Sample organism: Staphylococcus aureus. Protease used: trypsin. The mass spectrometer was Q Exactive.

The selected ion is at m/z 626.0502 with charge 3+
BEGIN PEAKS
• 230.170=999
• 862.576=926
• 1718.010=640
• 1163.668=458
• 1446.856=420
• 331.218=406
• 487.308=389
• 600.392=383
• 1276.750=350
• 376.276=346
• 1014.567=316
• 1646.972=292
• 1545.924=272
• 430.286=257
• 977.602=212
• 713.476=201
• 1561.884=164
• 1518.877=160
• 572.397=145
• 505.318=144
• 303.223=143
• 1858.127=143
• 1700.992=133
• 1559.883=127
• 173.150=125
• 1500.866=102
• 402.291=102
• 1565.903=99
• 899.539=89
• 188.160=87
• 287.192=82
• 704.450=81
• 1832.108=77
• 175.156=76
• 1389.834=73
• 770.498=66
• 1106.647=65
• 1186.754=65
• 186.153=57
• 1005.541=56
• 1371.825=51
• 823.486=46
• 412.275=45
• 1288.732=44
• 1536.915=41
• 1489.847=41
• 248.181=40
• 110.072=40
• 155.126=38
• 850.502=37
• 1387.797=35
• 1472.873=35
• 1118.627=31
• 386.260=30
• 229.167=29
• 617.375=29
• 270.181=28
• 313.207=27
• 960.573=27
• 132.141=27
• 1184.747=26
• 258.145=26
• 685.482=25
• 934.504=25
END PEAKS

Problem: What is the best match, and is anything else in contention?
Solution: (+229.16)-TVGIIGEDK(+229.16)EK(+229.16), probability 99%

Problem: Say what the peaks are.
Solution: 230.170 [intact tag]; 270.181 [internal VGI]; 303.223 [a1]; 331.218 [b1]; 376.276 [y1]; 402.291 [a2]; 412.275 [b2-H2O]; 430.286 [b2]; 487.308 [b3]; 505.318 [y2]; 572.397 [a4]; 600.392 [b4]; 685.482 [a5]; 713.476 [b5]; 770.498 [b6]; 862.576 [y3]; 899.539 [b7]; 960.573 [y4-NH3]; 977.602 [y4]; 1014.567 [b8]; 1106.647 [y5]; 1163.668 [y6]; 1276.750 [y7]; 1371.825 [b9]; 1389.834 [y8]; 1446.856 [y9]; 1472.873 [a10]; 1500.866 [b10]; 1545.924 [y10]

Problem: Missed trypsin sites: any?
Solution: The sequence shows 1: after K9.